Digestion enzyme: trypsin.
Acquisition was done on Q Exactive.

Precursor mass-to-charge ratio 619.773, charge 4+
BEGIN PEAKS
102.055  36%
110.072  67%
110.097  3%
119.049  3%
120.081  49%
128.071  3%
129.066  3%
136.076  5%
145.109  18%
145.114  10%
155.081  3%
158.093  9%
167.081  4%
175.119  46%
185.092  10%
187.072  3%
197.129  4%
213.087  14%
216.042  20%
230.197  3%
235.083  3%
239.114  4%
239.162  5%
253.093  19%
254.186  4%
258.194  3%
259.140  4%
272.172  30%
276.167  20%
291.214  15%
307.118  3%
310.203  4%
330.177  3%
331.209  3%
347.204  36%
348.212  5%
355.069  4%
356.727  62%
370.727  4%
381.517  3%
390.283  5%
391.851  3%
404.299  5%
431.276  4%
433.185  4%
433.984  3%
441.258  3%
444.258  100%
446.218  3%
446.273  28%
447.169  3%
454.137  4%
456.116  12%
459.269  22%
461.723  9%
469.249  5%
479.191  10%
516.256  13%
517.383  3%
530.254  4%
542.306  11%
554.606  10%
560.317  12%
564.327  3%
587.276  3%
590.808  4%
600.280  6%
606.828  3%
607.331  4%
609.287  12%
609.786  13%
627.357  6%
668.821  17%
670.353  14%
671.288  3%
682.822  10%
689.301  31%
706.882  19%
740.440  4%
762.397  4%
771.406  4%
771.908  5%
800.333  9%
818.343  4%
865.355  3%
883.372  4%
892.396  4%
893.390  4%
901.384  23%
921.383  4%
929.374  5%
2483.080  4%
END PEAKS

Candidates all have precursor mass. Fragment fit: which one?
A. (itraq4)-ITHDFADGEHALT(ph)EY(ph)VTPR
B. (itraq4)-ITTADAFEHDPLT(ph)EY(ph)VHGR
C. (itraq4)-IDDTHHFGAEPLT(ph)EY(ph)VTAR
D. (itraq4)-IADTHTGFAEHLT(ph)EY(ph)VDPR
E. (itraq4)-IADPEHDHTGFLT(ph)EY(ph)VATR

Best fit: E

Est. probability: 0.99
Ion assignments: y(1) +R (175.119), y(2) +T (276.167), y(3) +A (347.204), y(4) +V (446.273), y(5) +Y(ph) (689.301), y(6) +E (818.343), b(1) +(itraq4)-I (258.194), b(3) +AD (444.258), b(5) +PE (670.353), b(7)++ +HD (461.723), b(8)++ +H (530.254), b(10)++ +TG (609.287), b(11)++ +F (682.822), y(1)-NH3 (158.093), y(2)-NH3 (259.140), y(3)-NH3 (330.177), y(5)-H2O (671.288), y(6)-H2O (800.333), y(7)-H3PO4 (901.384), y(10)-H3PO4++ (609.786), b(10)-H2O++ (600.280), a(1) (230.197), internal DP-CO (185.092), internal AD (187.072), internal DP (213.087), internal HT (239.114), internal HD (253.093), internal DPEH (479.191), imm E (102.055), imm H (110.072), imm F (120.081), imm Y (136.076), imm Y(ph) (216.042), intact tag (145.109)